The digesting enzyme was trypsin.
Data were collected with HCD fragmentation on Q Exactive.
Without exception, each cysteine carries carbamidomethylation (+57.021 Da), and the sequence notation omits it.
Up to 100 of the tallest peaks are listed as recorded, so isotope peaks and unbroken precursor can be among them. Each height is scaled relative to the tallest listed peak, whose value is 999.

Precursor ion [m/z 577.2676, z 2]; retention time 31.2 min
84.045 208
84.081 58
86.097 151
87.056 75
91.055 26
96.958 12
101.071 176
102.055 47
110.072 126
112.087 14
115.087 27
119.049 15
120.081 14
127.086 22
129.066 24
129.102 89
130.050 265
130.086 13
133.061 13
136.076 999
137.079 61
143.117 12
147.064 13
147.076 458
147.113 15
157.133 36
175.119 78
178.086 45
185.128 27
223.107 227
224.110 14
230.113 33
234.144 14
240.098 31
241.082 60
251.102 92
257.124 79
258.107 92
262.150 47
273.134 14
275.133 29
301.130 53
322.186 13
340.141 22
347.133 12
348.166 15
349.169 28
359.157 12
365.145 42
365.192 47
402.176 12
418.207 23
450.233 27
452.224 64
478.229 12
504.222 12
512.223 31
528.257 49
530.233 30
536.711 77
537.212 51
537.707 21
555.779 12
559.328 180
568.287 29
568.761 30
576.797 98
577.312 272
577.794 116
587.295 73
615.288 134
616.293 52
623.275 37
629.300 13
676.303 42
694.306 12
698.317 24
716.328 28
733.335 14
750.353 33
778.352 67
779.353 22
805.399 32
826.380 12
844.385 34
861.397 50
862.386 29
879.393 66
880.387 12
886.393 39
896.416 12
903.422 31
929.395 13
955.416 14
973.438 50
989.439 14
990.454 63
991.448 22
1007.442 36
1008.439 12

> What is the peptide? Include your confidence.
YSNIHYTQQ
Confidence: near certain, 99%

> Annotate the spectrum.
Q-NH3 immonium at 84.045 | L/I immonium at 86.097 | N immonium at 87.056 | Q immonium at 101.071 | H immonium at 110.072 | y1-H2O at 129.066 | y1-NH3 at 130.050 | Y immonium at 136.076 | Y immonium isotope at 137.079 | y1 at 147.076 | a2 at 223.107 | a2 isotope at 224.110 | int(TQ) at 230.113 | b2 at 251.102 | y2-H2O at 257.124 | y2-NH3 at 258.107 | int(HY-CO) at 273.134 | y2 at 275.133 | int(HY) at 301.130 | b3-H2O at 347.133 | y3-NH3 at 359.157 | b3 at 365.145 | int(NIH) at 365.192 | int(HYT) at 402.176 | a4 at 450.233 | y7++ at 452.224 | b4 at 478.229 | int(NIHY) at 528.257 | int(HYTQ) at 530.233 | precursor-NH3++ at 568.761 | a5 at 587.295 | b5 at 615.288 | b5 isotope at 616.293 | y5 at 676.303 | a6 at 750.353 | b6 at 778.352 | b6 isotope at 779.353 | b7-H2O at 861.397 | b7 at 879.393 | y7-NH3 at 886.393 | y7 at 903.422 | y8-NH3 at 973.438 | b8-H2O at 989.439 | y8 at 990.454 | b8 at 1007.442 | b8 isotope at 1008.439

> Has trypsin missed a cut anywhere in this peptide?
The peptide contains none.